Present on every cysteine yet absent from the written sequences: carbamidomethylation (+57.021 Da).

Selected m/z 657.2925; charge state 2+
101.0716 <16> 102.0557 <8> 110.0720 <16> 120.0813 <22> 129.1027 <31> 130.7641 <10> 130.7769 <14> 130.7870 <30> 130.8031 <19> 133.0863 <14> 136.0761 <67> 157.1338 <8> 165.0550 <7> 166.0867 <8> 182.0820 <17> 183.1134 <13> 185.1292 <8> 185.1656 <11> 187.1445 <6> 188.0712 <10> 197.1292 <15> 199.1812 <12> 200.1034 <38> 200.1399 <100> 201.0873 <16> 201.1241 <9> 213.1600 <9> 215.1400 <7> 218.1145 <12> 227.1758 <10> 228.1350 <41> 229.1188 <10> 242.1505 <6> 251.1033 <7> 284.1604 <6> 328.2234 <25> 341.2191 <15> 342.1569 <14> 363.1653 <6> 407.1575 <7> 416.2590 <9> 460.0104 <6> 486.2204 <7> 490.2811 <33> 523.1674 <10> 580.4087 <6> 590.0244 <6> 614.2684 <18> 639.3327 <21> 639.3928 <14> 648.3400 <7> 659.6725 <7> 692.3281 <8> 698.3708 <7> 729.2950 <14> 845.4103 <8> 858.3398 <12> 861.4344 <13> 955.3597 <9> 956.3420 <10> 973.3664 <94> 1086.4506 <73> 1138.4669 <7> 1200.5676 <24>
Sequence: NLIDEDGTNHW
Probability: 99%
Modifications: none | Formula: C56H80N16O21 | Error: +1.6 ppm | Explained intensity: 38% | Cleavages seen: 6 of 10 | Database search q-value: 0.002 | Protein's organism: Homo sapiens
Labelled peaks: 342.16 y2 | 614.27 y5 | 729.30 y6 | 858.34 y7 | 973.37 y8 | 1086.45 y9 | 228.14 b2 | 341.22 b3 | 955.36 y8-H2O | 956.34 y8-NH3 | 200.14 a2 | 102.06 imm E | 110.07 imm H

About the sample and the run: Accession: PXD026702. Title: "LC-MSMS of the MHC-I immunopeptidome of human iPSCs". The sample under study is from Homo sapiens. There was no protease digestion in this experiment. What were the spectra measured on? Q Exactive HF.